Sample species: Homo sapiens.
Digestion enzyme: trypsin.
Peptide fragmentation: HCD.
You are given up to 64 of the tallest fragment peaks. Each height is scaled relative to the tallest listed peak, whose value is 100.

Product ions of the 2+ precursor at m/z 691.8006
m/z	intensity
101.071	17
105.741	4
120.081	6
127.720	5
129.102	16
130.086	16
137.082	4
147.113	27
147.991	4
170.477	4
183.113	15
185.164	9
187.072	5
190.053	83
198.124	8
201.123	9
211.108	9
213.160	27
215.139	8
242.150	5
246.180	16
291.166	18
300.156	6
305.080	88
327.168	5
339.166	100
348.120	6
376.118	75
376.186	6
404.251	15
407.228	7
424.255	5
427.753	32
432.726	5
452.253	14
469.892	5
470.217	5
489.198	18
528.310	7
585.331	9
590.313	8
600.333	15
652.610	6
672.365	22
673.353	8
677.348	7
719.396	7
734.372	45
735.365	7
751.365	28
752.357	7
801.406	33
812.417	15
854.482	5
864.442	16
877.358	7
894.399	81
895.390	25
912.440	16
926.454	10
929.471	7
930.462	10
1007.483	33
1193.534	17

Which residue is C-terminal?
K, lysine.

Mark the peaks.
147.113	y1
291.166	y3
404.251	y4
590.313	y6
677.348	y7
734.372	y8
894.399	y9
1007.483	y10
190.053	b1
305.080	b2
376.118	b3
489.198	b4
129.102	y1-H2O
130.086	y1-NH3
348.120	a3
187.072	DA internal
300.156	DAL internal

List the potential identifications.
(+42.01)-M(+15.99)DALC(+57.02)GSGELGSK - secure, 99%

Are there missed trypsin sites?
No.

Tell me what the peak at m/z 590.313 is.
That's y6 at m/z 590.313, in other words the last 6 residues (GELGSK), charge 1+.

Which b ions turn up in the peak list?
b1, b2, b3 and b4.